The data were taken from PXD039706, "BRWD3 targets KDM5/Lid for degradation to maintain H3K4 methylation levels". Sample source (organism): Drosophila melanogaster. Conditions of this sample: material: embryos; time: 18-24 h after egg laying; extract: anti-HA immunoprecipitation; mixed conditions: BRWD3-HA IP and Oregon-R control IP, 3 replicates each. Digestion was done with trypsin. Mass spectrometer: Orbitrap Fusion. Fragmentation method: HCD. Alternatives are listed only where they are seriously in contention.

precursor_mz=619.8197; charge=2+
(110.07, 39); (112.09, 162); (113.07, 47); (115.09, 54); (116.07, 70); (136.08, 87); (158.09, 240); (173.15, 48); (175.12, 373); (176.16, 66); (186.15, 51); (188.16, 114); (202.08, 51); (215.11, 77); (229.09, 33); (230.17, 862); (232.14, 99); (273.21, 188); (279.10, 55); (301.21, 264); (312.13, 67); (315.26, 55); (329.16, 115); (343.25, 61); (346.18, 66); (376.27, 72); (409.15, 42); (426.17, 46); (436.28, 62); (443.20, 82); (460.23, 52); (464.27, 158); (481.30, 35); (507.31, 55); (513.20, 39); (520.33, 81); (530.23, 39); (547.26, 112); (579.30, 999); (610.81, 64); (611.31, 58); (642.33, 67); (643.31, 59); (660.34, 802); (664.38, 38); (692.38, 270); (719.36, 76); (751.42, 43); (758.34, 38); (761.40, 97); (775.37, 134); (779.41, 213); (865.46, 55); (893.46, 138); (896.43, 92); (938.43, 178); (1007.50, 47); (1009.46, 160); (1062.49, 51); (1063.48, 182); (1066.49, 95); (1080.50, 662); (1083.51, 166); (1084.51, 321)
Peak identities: 112.09 = immonium R-NH3 | 136.08 = immonium Y | 158.09 = y1-NH3 | 175.12 = y1 | 202.08 = int SN | 215.11 = y2-NH3 | 229.09 = int NN | 230.17 = whole tag | 232.14 = y2 | 273.21 = a1 | 279.10 = int YD | 301.21 = b1 | 329.16 = y3-NH3 | 346.18 = y3 | 436.28 = a2 | 443.20 = y4-NH3 | 460.23 = y4 | 464.27 = b2 | 530.23 = y5-NH3 | 547.26 = y5 | 579.30 = b3 | 610.81 = prec-H2O++ | 611.31 = prec-NH3++ | 642.33 = y6-H2O | 643.31 = y6-NH3 | 660.34 = y6 | 664.38 = a4 | 692.38 = b4 | 751.42 = a5 | 758.34 = y7-NH3 | 761.40 = b5-H2O | 775.37 = y7 | 779.41 = b5 | 865.46 = a6 | 893.46 = b6 | 938.43 = y8 | 1007.50 = b7
Proposed peptide: [+229.1629]-AYDLSNNGR
Posterior probability: 0.99
Modifications: a TMT 6/10/11-plex tag on the N-terminus
Elemental formula: C49[13C]4H84N15[15N]O18
Intensity explained: 69%
Bond coverage: 8 of 8
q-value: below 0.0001
Protein: Cytosol aminopeptidase (S-Lap7, Q500X4)
Position in protein: 452-460
Protein's organism: Drosophila melanogaster
Observed mass: 1237.625 Da